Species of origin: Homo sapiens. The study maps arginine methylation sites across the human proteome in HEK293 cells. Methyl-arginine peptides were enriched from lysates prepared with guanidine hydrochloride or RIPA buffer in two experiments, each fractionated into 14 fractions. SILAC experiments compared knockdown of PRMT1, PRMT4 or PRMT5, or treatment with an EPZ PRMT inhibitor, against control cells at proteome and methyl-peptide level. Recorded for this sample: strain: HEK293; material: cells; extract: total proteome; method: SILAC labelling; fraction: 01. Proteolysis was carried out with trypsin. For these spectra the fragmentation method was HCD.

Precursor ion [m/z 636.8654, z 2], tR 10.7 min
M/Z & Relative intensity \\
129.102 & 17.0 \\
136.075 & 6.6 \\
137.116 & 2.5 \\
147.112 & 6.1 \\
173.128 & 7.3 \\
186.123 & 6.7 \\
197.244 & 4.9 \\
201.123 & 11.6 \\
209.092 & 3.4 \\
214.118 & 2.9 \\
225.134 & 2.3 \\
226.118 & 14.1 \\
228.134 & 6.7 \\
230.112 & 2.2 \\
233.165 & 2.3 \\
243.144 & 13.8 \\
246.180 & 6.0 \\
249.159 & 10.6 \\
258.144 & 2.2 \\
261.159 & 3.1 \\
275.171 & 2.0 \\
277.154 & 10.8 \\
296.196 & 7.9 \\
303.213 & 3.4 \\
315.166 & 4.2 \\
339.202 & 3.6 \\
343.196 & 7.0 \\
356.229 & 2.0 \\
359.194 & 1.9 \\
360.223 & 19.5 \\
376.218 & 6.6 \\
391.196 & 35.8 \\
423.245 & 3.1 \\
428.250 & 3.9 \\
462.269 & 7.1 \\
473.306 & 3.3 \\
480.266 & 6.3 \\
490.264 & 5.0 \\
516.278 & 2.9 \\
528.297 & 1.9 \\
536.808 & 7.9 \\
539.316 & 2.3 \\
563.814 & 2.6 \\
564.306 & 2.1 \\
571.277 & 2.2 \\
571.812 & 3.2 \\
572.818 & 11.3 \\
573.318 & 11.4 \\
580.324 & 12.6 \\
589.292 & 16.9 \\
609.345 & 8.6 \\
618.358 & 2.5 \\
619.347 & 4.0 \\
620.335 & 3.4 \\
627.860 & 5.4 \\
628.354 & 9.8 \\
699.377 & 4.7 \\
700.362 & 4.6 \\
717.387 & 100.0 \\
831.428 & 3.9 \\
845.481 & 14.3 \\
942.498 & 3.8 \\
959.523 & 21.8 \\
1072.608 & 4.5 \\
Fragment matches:
y(1) +K 147.112
y(2) +R 303.213
y(5) +TSE 620.335
y(6) +P 717.387
y(6)++ 359.194
y(7) +K 845.481
y(7)++ 423.245
y(8) +N 959.523
y(8)++ 480.266
y(9) +I 1072.608
y(9)++ 536.808
y(10)++ +S 580.324
b(2) +LS 201.123
b(4) +IN 428.250
b(10)++ 563.814
y(1)-H2O 129.102
y(6)-H2O 699.377
y(6)-NH3 700.362
y(8)-NH3 942.498
y(9)-NH3++ 528.297
y(10)-NH3++ 571.812
b(3)-H2O 296.196
b(5)-NH3 539.316
a(2) 173.128
precursor-H2O++ 627.860
precursor-NH3++ 628.354
IN internal 228.134
NK internal 243.144
SIN internal 315.166
INK internal 356.229
Sequences that fit: {"LSINKPTSERK": "99%"}
Mods: none
Monoisotopic mass: 1271.7197 Da
Bond coverage: 8 of 10
Protein's organism: Homo sapiens